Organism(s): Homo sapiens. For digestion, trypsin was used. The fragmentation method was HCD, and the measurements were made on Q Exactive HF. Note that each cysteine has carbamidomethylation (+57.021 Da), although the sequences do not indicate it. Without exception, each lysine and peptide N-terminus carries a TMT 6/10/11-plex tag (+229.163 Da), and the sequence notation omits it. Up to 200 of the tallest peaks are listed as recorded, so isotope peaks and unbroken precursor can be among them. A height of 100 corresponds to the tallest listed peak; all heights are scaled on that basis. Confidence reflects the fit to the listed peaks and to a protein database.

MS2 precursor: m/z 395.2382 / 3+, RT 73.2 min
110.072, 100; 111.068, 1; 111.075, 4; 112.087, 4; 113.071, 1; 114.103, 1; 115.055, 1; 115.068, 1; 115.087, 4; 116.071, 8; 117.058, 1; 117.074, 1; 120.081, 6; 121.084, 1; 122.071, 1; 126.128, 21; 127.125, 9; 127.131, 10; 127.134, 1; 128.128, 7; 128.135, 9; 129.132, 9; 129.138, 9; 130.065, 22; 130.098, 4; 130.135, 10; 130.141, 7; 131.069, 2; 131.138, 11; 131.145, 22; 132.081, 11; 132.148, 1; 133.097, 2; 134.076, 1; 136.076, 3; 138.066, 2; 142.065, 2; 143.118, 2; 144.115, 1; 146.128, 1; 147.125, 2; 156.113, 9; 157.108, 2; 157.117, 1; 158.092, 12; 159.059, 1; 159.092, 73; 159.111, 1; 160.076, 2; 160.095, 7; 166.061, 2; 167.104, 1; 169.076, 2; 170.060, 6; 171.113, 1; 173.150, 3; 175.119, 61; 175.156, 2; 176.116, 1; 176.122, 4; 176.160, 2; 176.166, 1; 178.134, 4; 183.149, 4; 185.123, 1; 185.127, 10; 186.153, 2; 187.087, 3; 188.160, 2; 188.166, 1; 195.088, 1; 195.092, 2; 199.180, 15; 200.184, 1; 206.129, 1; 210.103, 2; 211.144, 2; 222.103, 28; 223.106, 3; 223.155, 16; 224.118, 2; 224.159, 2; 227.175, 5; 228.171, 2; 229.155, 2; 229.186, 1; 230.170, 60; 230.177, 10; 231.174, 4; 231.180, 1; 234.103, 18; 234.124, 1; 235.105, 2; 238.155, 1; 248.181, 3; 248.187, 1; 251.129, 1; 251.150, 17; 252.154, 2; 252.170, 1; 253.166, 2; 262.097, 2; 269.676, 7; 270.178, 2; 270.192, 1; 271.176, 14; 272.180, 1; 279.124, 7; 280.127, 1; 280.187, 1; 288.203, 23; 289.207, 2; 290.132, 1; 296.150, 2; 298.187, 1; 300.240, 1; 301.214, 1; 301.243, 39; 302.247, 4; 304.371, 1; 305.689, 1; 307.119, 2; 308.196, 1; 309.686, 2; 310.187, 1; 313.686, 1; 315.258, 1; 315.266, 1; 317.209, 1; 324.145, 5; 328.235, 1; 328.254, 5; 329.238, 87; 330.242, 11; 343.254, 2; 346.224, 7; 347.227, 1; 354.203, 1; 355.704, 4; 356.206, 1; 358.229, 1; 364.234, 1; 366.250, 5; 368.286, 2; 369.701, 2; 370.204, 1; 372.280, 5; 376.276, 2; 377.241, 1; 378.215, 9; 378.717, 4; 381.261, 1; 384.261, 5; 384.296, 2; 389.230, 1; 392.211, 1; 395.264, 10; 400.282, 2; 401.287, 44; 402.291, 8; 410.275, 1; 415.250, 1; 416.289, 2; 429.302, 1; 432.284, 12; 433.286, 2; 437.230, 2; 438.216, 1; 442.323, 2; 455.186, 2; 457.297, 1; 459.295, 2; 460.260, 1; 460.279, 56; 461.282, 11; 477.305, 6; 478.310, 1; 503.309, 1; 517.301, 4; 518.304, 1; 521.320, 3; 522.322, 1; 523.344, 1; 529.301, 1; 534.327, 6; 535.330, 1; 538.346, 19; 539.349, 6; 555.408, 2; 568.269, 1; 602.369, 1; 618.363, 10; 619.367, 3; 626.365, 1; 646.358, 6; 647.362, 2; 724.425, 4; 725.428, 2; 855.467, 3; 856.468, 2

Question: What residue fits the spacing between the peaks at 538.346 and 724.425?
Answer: A difference of 186.079 is observed; it matches tryptophan (W), residue mass 186.079.

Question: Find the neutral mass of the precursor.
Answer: 1182.693 Da. Working: subtract the proton mass 1.00728 from the m/z, then multiply by 3.

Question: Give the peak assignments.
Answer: 110.072 [imm(H)], 111.075 [imm(H) isotope], 112.087 [imm(R-NH3)], 126.128 [reporter ion], 127.125 [reporter ion], 127.131 [reporter ion], 127.134 [reporter ion], 128.128 [reporter ion], 128.135 [reporter ion], 129.132 [reporter ion], 129.138 [reporter ion], 130.135 [reporter ion], 130.141 [reporter ion], 131.138 [reporter ion], 131.145 [reporter ion], 132.148 [reporter ion isotope], 157.108 [y1-H2O], 158.092 [y1-NH3], 159.092 [imm(W)], 160.095 [imm(W) isotope], 175.119 [y1], 176.122 [y1 isotope], 199.180 [LL-CO internal], 200.184 [LL-CO internal isotope], 223.155 [HL-CO internal], 224.159 [HL-CO internal isotope], 227.175 [LL internal], 230.170 [intact tag], 231.174 [intact tag isotope], 251.150 [HL internal], 252.154 [HL internal isotope], 269.676 [y4^2], 270.178 [y4^2 isotope], 270.192 [y2-H2O], 271.176 [y2-NH3], 272.180 [y2-NH3 isotope], 288.203 [y2], 289.207 [y2 isotope], 296.150 [WH-CO internal], 301.243 [a1], 302.247 [a1 isotope], 324.145 [WH internal], 329.238 [b1], 330.242 [b1 isotope], 354.203 [y5-NH3^2], 364.234 [HLL internal], 384.261 [y3-NH3], 389.230 [precursor-H2O^3], 392.211 [b4^2], 401.287 [y3], 402.291 [y3 isotope], 432.284 [a2], 433.286 [a2 isotope], 437.230 [WHL internal], 455.186 [MWH internal], 460.279 [b2], 461.282 [b2 isotope], 521.320 [y4-NH3], 522.322 [y4-NH3 isotope], 538.346 [y4], 539.349 [y4 isotope], 568.269 [MWHL internal], 618.363 [a3], 619.367 [a3 isotope], 646.358 [b3], 647.362 [b3 isotope], 724.425 [y5], 725.428 [y5 isotope], 855.467 [y6], 856.468 [y6 isotope]

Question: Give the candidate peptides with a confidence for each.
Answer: VMWHLLR (99%)

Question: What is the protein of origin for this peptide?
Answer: F-box/LRR-repeat protein 12 (FBXL12, Q9NXK8), residues 58 to 64.

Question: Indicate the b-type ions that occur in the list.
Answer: b1, b2, b3 and b4.